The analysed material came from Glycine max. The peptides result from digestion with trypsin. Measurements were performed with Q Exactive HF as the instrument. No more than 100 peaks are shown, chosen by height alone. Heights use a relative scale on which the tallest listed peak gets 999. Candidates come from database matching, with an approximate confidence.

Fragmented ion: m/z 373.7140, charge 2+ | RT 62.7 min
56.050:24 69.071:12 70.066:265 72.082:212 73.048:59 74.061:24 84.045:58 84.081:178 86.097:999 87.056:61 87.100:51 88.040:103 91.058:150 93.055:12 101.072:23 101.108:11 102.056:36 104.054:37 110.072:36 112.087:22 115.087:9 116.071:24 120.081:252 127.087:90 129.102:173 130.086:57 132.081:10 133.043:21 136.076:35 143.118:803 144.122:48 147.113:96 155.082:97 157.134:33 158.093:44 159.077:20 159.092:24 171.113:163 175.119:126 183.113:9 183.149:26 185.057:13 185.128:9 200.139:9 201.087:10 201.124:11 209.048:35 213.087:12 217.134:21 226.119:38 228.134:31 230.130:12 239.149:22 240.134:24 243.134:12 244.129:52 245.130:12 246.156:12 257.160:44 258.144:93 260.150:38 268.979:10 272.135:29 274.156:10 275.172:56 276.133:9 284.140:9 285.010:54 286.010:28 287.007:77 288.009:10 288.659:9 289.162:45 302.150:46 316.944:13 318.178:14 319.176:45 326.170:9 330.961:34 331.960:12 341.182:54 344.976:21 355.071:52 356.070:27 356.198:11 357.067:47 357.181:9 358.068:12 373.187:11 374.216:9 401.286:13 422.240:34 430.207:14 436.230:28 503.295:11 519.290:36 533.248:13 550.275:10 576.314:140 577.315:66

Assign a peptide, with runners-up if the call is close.
GLGPFQK [very likely]

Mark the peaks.
70.07 imm. P; 84.05 imm. Q-NH3; 84.08 imm. K-NH3; 86.10 imm. L/I; 87.10 imm. L/I iso1; 101.07 imm. Q; 101.11 imm. K; 120.08 imm. F; 127.09 int GP-CO; 129.10 y1-H2O; 130.09 y1-NH3; 143.12 a2; 144.12 a2 iso1; 147.11 y1; 155.08 int GP; 171.11 b2; 200.14 a3; 217.13 int PF-CO; 228.13 b3; 245.13 int PF; 257.16 y2-H2O; 258.14 y2-NH3; 260.15 y4^2; 275.17 y2; 276.13 int FQ; 288.66 y5^2; 302.15 int GPF; 373.19 int PFQ; 422.24 y3; 430.21 int GPFQ; 519.29 y4; 576.31 y5; 577.32 y5 iso1

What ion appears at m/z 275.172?
At m/z 275.172: y2, corresponding to the last 2 residues (QK), charge 1+.

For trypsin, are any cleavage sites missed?
Count: 0.

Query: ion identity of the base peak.
The peak at m/z 86.097 is imm. L/I: the immonium ion of leucine or isoleucine.

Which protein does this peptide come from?
UspA domain-containing protein (LOC100818031, I1N5P1), residues 134 to 140; it is shared, with other genes numbering 1.